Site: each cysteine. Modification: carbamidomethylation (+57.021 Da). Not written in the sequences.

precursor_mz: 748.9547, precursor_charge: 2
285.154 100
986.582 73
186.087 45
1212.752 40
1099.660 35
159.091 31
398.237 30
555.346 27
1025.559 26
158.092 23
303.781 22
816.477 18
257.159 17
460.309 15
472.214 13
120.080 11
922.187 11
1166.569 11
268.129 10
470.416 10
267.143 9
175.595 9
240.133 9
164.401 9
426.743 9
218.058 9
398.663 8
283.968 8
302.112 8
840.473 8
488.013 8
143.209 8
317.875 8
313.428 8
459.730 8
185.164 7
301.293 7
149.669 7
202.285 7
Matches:
#1 NAVLLGLEQVSIIK (prob. 90%)
PTMs: none; Chemical formula: C68H121N17O20; Mass error: -1.7 ppm; Matched intensity: 57%; Backbone bonds with an ion: 6 of 13; Source protein: Dipeptidase (LOC116300606, A0A6P8IF70); Residues: 100-113; Order not fixed by the main ion series: N1-A2, G6-L7, E8-V10, S11-K14
Fragment assignments:
a(2): 158.092
b(2): 186.087
a(3): 257.159
b(3)-H2O: 267.143
b(3)-NH3: 268.129
b(3): 285.154
b(4): 398.237
y(4): 460.309
y(7): 816.477
y(9): 986.582
y(10): 1099.660
y(11): 1212.752

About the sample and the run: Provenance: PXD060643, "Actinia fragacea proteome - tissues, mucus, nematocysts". This one is from Actinia fragacea. Proteins were cut into peptides with trypsin. Spectra were recorded on Q Exactive HF using HCD fragmentation.